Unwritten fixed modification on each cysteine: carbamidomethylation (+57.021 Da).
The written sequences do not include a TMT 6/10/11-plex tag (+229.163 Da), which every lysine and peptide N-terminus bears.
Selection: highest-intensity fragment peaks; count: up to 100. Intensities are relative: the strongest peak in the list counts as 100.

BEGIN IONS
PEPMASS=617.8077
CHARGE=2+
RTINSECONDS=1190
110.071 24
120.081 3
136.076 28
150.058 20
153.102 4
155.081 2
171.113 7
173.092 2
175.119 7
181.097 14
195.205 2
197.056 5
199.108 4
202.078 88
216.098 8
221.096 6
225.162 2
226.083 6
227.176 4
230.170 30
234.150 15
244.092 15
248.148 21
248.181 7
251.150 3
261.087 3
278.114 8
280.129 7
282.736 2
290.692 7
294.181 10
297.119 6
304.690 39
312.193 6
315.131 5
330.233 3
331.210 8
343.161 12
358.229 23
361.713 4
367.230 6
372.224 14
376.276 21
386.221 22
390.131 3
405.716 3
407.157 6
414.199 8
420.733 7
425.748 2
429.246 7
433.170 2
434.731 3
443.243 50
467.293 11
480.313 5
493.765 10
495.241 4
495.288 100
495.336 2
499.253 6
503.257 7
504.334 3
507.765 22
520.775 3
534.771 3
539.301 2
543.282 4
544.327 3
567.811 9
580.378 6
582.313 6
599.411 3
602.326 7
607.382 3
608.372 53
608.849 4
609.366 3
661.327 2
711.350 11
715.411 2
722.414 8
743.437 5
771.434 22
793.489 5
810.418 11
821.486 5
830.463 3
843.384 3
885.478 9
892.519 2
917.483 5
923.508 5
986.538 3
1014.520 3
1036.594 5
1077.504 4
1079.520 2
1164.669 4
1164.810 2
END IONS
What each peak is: 150.058: y1 +M | 221.096: y2 +A | 358.229: b1 +Q | 495.288: b2 +H | 608.372: b3 +L | 771.434: b4 +Y | 386.221: b4^2+ | 885.478: b5 +N | 443.243: b5^2+ | 1014.520: b6 +E | 507.765: b6^2+ | 543.282: b7^2+ +A | 434.731: b5-17^2+ | 499.253: b6-17^2+ | 534.771: b7-17^2+ | 330.233: a1 | 467.293: a2 | 580.378: a3 | 743.437: a4 | 216.098: int NE-28 | 226.083: int NE-18 | 244.092: int NE | 251.150: int HL | 278.114: int YN | 297.119: int NEA-18 | 315.131: int NEA | 407.157: int YNE | 110.071: immonium H | 136.076: immonium Y | 230.170: intact tag
Hits:
1. QHLYNEAM	99%
Modifications: only the fixed ones; Elemental formula: C51[13C]4H84N13[15N]O16S; Theoretical neutral mass: 1233.6015 Da; Matched intensity: 50%; Cleavages seen: 7 of 7; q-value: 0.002; Specificity: one end was not made by the enzyme; Residues whose order the peaks leave open: none

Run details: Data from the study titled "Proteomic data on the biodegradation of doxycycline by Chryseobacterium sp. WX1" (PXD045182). Species of origin: Chryseobacterium sp. P567. Proteins were cut into peptides with trypsin. Instrument and fragmentation method: Orbitrap Exploris 480, HCD.